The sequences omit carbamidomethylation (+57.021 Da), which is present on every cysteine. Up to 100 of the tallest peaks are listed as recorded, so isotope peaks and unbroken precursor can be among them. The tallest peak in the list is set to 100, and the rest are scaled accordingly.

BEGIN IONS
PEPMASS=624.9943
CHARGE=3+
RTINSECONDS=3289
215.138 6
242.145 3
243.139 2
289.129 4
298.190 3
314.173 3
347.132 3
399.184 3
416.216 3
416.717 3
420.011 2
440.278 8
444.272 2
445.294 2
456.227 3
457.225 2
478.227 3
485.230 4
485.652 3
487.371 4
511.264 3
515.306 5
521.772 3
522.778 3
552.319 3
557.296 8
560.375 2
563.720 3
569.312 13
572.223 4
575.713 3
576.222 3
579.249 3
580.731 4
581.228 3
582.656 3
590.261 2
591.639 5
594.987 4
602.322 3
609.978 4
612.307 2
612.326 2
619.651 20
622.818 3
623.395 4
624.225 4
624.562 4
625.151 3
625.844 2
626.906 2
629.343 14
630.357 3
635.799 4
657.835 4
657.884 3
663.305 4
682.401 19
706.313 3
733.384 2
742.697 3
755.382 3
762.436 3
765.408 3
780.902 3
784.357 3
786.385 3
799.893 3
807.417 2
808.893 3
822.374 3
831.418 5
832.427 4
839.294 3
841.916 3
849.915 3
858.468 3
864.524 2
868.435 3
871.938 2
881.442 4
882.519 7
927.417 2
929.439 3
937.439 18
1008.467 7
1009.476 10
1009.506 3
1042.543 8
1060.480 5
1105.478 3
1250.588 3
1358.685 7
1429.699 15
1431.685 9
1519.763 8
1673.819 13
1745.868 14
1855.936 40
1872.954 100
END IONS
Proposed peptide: KAMLANMACSLIEHKR - 99%
Mods: only the fixed ones; Elemental formula: C78H137N25O22S3; Explained intensity: 42%; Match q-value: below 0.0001; Organism: Flavobacterium johnsoniae
Peak identities: 1872.954 (p), 682.401 (y5), 1429.699 (y12), 629.343 (b6), 569.312 (y4), 1673.819 (y14), 1042.543 (y8), 440.278 (y3), 557.296 (y9++), 1358.685 (y11), 882.519 (y7), 831.418 (b8), 1060.480 (b10-H2O), 515.306 (b5), 832.427 (b8 M+1), 521.772 (y8++), 416.216 (b8++), 416.717 (b8++ M+1), 849.915 (b15++), 622.818 (y10++), 612.326 (b6-NH3), 444.272 (b4)

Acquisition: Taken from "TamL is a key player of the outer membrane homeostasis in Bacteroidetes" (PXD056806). The sample originates from Flavobacterium johnsoniae. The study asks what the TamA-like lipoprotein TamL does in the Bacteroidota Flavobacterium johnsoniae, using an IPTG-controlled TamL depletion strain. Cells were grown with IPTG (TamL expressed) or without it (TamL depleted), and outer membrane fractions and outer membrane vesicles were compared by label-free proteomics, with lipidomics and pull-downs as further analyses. Protein cleavage by trypsin. MS instrument: timsTOF Pro.